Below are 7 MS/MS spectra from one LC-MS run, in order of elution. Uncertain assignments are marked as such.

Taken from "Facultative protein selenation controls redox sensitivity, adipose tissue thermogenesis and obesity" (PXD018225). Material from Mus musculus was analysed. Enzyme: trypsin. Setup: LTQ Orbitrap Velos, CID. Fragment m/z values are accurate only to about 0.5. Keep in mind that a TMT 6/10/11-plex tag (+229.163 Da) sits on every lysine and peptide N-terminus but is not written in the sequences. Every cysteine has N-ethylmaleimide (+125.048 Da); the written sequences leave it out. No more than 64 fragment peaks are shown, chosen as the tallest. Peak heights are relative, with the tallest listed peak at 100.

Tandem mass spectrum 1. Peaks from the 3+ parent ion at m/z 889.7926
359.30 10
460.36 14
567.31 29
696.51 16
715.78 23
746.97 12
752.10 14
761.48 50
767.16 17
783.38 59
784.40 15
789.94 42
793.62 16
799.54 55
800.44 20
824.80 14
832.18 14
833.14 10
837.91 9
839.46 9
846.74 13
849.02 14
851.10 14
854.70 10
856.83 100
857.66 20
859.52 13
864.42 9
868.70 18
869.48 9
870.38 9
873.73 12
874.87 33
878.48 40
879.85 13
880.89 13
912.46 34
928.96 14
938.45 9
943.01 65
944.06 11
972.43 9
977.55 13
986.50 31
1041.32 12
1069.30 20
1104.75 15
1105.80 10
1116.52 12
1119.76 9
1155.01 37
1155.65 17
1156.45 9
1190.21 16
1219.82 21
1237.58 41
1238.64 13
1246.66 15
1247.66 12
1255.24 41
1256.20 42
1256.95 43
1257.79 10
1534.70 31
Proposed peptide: ETAGSTNSRPSIPVEESPGRNPGV
Confidence in the match: 0.90
Share of listed intensity explained: 45%
Stretches of unproven order: G4-R9, P10-I12, P13-V14, P18-R20, P22-V24
Peak labels: b16++ at 943.01, y8 at 783.38, b21+++ at 799.54, b20+++ at 761.48, y12 at 1237.58, b15++ at 878.48, y23++ at 1155.01, y9 at 912.46, b17++ at 986.50, y15 at 1534.70, b9++ at 567.31, b12++ at 715.78, y21++ at 1069.30, y7 at 696.51, y8 isotope at 784.40, y22++ at 1104.75, b2 at 460.36, y12 isotope at 1238.64, b8 or b17-H2O++ at 977.55, b9-NH3 at 1116.52, y10 at 1041.32, b1 at 359.30

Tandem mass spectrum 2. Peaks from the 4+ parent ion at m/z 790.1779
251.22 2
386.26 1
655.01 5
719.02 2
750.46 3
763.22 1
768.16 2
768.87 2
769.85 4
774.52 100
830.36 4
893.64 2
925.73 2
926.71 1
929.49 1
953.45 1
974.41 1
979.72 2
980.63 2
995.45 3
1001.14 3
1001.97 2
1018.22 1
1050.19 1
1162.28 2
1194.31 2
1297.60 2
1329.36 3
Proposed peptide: ALKPPCDLSM(+15.99)QSVEIAGTTDGIRR
Confidence in the match: 0.90
Share of listed intensity explained: 8%
Stretches of unproven order: A1-D7, L8-D20, G21-R23
Peak labels: b7++ at 655.01, b23+++ at 995.45, b20++ at 1329.36, y17++ at 925.73

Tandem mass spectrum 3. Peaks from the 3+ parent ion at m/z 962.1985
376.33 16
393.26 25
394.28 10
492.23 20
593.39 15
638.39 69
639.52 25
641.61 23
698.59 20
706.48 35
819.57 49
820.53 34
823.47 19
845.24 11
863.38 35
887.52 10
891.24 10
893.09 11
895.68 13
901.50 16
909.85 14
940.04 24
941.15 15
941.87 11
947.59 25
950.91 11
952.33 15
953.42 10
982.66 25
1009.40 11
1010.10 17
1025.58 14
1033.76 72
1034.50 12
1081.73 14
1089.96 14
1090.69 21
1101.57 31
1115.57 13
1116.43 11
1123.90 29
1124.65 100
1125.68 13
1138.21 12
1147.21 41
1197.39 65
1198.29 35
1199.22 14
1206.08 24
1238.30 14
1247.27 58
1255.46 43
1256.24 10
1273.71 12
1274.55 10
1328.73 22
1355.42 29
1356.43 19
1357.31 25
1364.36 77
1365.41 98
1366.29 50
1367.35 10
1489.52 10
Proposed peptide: YVTLIYTNYENGKNDYVK
Confidence in the match: 0.99
Share of listed intensity explained: 32%
Stretches of unproven order: N8-E10, G12-D15, Y16-V17
Peak labels: y13++ at 1033.76, y3 at 638.39, y16++ at 1197.39, b5 at 819.57, b17++ at 1255.46, b4 at 706.48, b1 at 393.26, y3 isotope at 639.52, b6 at 982.66, y7++ at 641.61, y8++ at 698.59, y1 at 376.33, y11++ at 901.50, y12++ at 952.33, b3 at 593.39, y14++ at 1089.96

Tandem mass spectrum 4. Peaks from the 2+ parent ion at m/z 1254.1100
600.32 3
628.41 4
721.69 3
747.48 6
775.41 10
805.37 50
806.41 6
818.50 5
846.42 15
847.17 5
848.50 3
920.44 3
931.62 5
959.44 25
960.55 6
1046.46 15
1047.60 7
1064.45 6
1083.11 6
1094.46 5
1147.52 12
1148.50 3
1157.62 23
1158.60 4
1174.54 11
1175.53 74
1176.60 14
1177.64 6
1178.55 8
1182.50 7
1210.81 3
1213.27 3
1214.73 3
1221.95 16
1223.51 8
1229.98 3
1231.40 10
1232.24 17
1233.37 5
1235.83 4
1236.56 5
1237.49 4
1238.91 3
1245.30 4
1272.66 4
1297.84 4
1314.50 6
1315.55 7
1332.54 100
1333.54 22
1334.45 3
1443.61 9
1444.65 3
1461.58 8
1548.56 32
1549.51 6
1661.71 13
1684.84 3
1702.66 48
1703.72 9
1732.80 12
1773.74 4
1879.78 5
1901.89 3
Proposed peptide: IGCFALSEPGNGSDAGAASTTAR
Confidence in the match: 0.99
Share of listed intensity explained: 80%
Stretches of unproven order: G2-C3, G12-S13, G16-A17, A18-R23
Peak labels: y15 at 1332.54, b8 at 1175.53, y9 at 805.37, b14 at 1702.66, y17 at 1548.56, b6 at 959.44, b8-H2O at 1157.62, y15 isotope at 1333.54, b5 at 846.42, b7 at 1046.46, b8 isotope at 1176.60, y18 at 1661.71, y19 at 1732.80, a8 at 1147.52, b4 at 775.41, b14 isotope at 1703.72, b11 at 1443.61, y16 at 1461.58, y13 at 1178.55, y15-NH3 at 1315.55, b7 isotope at 1047.60, y22++ at 1083.11, y12 at 1064.45, y9 isotope at 806.41, y15-H2O at 1314.50, b6 isotope at 960.55, a4 at 747.48, y17 isotope at 1549.51, y20 at 1879.78, a5 at 818.50, b9 at 1272.66, b3 at 628.41, b15 at 1773.74, b8-H2O isotope at 1158.60, b14-H2O at 1684.84, b17 at 1901.89, a3 at 600.32, y10 at 920.44

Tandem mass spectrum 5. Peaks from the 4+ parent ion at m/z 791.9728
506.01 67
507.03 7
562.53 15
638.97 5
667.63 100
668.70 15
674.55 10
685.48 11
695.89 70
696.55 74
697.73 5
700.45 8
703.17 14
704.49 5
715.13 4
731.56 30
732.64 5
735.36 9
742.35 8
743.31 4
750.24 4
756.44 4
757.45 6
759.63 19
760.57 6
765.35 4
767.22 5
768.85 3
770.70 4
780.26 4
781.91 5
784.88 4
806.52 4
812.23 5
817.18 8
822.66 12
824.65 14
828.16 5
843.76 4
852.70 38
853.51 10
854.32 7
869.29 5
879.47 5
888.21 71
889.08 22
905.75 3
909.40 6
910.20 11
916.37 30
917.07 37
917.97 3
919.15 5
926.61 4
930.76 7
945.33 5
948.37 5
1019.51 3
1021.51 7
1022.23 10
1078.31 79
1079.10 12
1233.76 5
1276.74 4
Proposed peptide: LTAGLGPPPTAAAGLDAAGPLLPGRPQVK
Confidence in the match: 0.90
Share of listed intensity explained: 61%
Stretches of unproven order: L1-L5, P7-A12, D16-A17, P20-L21, P23-R25, P26-K29
Peak labels: y10++ at 667.63, b22++ at 1078.31, b18++ at 888.21, y11++ at 695.89, y7++ at 506.01, b17++ at 852.70, y12++ at 731.56, b19++ at 916.37, b15++ at 759.63, y8++ at 562.53, b14++ at 703.17, y14++ at 824.65, b5 at 685.48, b13++ at 674.55, b6 at 742.35, y4 at 700.45, y17++ at 945.33, b6 isotope at 743.31, b12 at 1276.74

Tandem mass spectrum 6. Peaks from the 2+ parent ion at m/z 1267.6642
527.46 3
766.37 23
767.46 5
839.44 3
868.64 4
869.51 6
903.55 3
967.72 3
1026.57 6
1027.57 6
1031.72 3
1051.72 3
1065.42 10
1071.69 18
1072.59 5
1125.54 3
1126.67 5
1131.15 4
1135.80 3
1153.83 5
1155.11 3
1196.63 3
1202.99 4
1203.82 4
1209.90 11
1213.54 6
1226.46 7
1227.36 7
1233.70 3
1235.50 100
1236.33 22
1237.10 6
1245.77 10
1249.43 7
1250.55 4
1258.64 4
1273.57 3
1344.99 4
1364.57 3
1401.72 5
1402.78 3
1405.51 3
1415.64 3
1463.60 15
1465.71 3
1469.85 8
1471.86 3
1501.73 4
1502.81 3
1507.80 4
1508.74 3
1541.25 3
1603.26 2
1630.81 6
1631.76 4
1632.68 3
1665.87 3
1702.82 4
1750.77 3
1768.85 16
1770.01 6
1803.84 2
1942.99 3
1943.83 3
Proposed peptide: EEYDPSDCAVPISTALIK
Confidence in the match: 0.60
Peak labels: b4 at 766.37, y8 at 1071.69, y14 at 1768.85, b10 at 1463.60, b7 at 1065.42, y11 at 1469.85, y14 isotope at 1770.01, b4 isotope at 767.46, y8 isotope at 1072.59, y9-NH3 at 1153.83, prec-H2O++ at 1258.64, b9 at 1364.57

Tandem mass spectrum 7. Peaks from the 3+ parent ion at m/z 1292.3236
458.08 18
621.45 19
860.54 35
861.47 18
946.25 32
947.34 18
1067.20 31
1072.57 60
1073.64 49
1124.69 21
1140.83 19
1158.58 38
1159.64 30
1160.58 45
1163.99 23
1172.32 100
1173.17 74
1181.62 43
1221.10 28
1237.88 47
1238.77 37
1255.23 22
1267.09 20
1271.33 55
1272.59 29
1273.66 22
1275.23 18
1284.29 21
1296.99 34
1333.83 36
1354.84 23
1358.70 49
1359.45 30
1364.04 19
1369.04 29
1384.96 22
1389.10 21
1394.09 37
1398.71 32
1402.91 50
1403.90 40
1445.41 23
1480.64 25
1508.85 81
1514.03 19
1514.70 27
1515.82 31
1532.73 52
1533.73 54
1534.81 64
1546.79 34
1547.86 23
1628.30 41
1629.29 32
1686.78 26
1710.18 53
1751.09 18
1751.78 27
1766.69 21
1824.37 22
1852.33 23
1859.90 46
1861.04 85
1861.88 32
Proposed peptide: DIYYNNMEEICGGEKPYLSPDILEEK
Confidence in the match: 0.90
Share of listed intensity explained: 30%
Stretches of unproven order: D1-I2, Y4-E9, G12-K15, P16-L18, P20-D21, I22-K26
Peak labels: b15++ at 1172.32, y7 at 1072.57, y11 isotope at 1533.73, y11 at 1532.73, b18++ at 1358.70, y7 isotope at 1073.64, y17++ at 1237.88, y16++ at 1181.62, y23++ at 1628.30, y5 at 860.54, y15++ at 1067.20, b8 or y9 at 1272.59, b10 at 1514.70, b3 at 621.45, y5 isotope at 861.47, b2 at 458.08